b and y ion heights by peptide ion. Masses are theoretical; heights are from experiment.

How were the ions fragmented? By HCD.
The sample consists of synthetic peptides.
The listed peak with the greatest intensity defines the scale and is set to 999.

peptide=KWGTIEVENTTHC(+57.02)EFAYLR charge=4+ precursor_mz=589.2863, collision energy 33
175.119 459 y1
451.266 324 y3
473.251 345 b4
522.303 309 y4
548.256 468 y8++
586.335 641 b5
598.779 319 y9++
649.303 281 y10++
669.372 328 y5
706.325 711 y11++
715.377 999 b6
770.846 521 y12++
798.414 533 y6
814.446 194 b7
820.380 434 y13++
958.445 679 y7
1095.504 241 y8

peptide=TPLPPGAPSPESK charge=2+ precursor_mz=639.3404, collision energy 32
147.113 32 y1
199.108 201 b2
234.145 112 y2
312.192 190 b3
322.666 2 y6++
363.187 4 y3
409.245 60 b4
435.222 156 y9++
460.240 67 y4
483.748 999 y10++
506.297 3 b5
540.290 19 y11++
547.272 11 y5
563.319 2 b6
588.817 5 y12++
634.356 20 b7
644.325 130 y6
715.362 25 y7
772.384 84 y8
818.441 14 b9
869.436 307 y9
966.489 518 y10
1044.536 14 b11
1079.573 47 y11
1131.568 3 b12

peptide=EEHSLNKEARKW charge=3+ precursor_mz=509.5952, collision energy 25
205.097 73 y1
259.092 127 b2
280.669 99 y4++
333.192 38 y2
345.190 104 y5++
396.151 117 b3
409.238 135 y6++
419.706 38 b7++
466.259 69 y7++
483.183 30 b4
484.228 77 b8++
522.801 102 y8++
560.330 263 y4
566.317 597 y9++
596.267 40 b5
597.797 23 b10++
634.847 999 y10++
661.844 273 b11++
689.373 368 y5
699.368 56 y11++
710.310 67 b6
817.468 43 y6
838.405 29 b7
967.448 18 b8

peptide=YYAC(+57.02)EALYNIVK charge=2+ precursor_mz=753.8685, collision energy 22
147.113 128 y1
246.181 138 y2
327.134 667 b2
359.265 47 y3
398.171 292 b3
473.308 187 y4
555.287 89 y9++
558.202 108 b4
590.805 197 y10++
636.372 301 y5
672.337 131 y11++
687.244 106 b5
749.456 221 y6
758.281 93 b6
820.493 345 y7
871.365 110 b7
949.535 309 y8
1034.429 72 b8
1109.566 450 y9
1148.472 31 b9
1180.603 999 y10
1261.556 65 b10
1343.666 45 y11
1360.624 49 b11

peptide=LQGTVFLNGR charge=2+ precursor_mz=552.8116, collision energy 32
175.119 17 y1
232.140 27 y2
242.150 242 b2
299.171 44 b3
303.672 4 y5++
346.183 72 y3
353.206 6 y6++
400.219 18 b4
459.267 105 y4
496.270 11 y9++
499.287 2 b5
606.336 315 y5
705.404 161 y6
806.452 95 y7
863.473 999 y8
991.532 40 y9

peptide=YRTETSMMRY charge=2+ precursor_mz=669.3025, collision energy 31
182.081 31 y1
320.172 45 b2
338.182 24 y2
421.219 9 b3
469.223 9 y3
500.715 6 b8++
550.262 33 b4
578.766 102 b9++
587.771 999 y9++
600.263 11 y4
651.310 17 b5
687.295 28 y5
738.342 34 b6
788.343 63 y6
869.382 62 b7
917.386 27 y7
1000.423 41 b8
1018.433 112 y8

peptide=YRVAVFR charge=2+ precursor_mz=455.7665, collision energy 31
175.119 941 y1
245.642 15 b4++
295.176 8 b5++
320.172 265 b2
322.187 122 y2
368.711 6 b6++
374.235 178 y6++
419.240 43 b3
421.256 149 y3
490.277 218 b4
492.293 552 y4
589.346 658 b5
591.361 999 y5
736.414 358 b6

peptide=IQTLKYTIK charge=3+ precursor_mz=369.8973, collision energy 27
147.113 999 y1
242.150 351 b2
260.197 314 y2
262.658 49 y4++
326.705 139 y5++
343.198 192 b3
361.245 379 y3
383.247 200 y6++
433.771 846 y7++
456.282 32 b4
481.289 80 b8++
497.800 543 y8++
524.308 780 y4
652.403 716 y5
765.487 272 y6
848.488 80 b7
866.535 83 y7

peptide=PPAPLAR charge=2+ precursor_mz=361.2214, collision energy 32
175.119 242 y1
195.113 47 b2
228.650 225 y4++
246.156 31 y2
264.169 6 y5++
266.150 45 b3
312.695 87 y6++
359.240 49 y3
456.293 715 y4
476.287 7 b5
527.330 315 y5
624.383 999 y6

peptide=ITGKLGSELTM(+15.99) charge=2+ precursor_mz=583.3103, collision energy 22
166.053 999 y1
215.139 579 b2
267.101 935 y2
272.160 7 b3
380.185 187 y3
400.255 114 b4
450.263 40 b9++
476.244 72 y9++
500.787 132 b10++
509.228 54 y4
513.340 150 b5
526.768 322 y10++
570.361 119 b6
596.260 81 y5
653.281 115 y6
657.393 65 b7
766.365 102 y7
786.436 211 b8
894.460 24 y8
899.520 487 b9
951.482 650 y9
1000.567 526 b10
1052.529 276 y10

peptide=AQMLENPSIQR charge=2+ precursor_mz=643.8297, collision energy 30
175.119 85 y1
200.103 999 b2
300.677 16 y5++
303.178 104 y2
331.143 393 b3
357.698 6 y6++
416.262 21 y3
444.228 58 b4
503.294 48 y4
544.282 31 y9++
573.270 31 b5
600.346 719 y5
608.311 5 y10++
687.313 17 b6
714.389 571 y6
843.432 751 y7
956.516 592 y8
1087.556 820 y9